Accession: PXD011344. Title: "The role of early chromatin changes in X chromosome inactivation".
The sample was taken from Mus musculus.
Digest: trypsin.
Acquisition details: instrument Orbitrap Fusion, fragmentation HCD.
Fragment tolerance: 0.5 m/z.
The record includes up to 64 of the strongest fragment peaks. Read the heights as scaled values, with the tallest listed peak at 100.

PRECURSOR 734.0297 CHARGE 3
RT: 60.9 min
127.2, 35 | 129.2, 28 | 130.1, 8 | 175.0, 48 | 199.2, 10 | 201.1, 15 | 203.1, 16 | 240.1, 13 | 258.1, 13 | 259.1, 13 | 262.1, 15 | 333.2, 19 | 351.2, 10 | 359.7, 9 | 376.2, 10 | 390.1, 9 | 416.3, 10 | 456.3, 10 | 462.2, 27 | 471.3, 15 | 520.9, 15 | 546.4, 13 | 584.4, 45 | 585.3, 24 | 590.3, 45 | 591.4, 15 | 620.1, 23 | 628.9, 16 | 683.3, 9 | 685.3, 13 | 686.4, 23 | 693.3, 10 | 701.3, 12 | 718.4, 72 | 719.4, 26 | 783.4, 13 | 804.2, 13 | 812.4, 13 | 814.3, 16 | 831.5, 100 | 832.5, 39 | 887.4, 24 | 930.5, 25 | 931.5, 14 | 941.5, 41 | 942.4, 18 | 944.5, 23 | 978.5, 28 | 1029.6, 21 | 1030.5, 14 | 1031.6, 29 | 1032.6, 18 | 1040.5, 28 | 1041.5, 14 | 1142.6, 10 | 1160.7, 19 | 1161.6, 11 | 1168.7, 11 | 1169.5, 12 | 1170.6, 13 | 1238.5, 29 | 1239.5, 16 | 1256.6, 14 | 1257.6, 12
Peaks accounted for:
ion	m/z
y(1) +R	175.0
y(2) +S	262.1
y(3) +A	333.2
y(4) +E	462.2
y(5) +Q	590.3
y(6) +Q	718.4
y(7) +L	831.5
y(7)++	416.3
y(8) +I	944.5
y(9) +S	1031.6
y(10) +E	1160.7
b(2)++ +KQ	129.2
b(6)	683.3
b(7) +E	812.4
b(8) +E	941.5
b(8)++	471.3
b(9) +V	1040.5
b(9)++	520.9
b(10) +E	1169.5
b(11) +S	1256.6
b(11)++	628.9
b(12)++ +I	685.3
y(6)-NH3	701.3
y(10)-H2O	1142.6
b(2)-NH3	240.1
b(11)-H2O++	620.1
y(5) isotope	591.4
y(6) isotope	719.4
y(7) isotope	832.5
b(8) isotope	942.4
y(9) isotope	1032.6
b(9) isotope	1041.5
y(10) isotope	1161.6
b(11) isotope	1257.6
Rank 1: KQPEAEEEVESILQQEASR, 99%
Mods: none | Molecular formula: C91H150N26O37 | Theoretical neutral mass: 2199.0655 Da | Mass error: +0.8 ppm | Explained intensity: 62% | Order not fixed by the main ion series: K1-Q2, P3-E6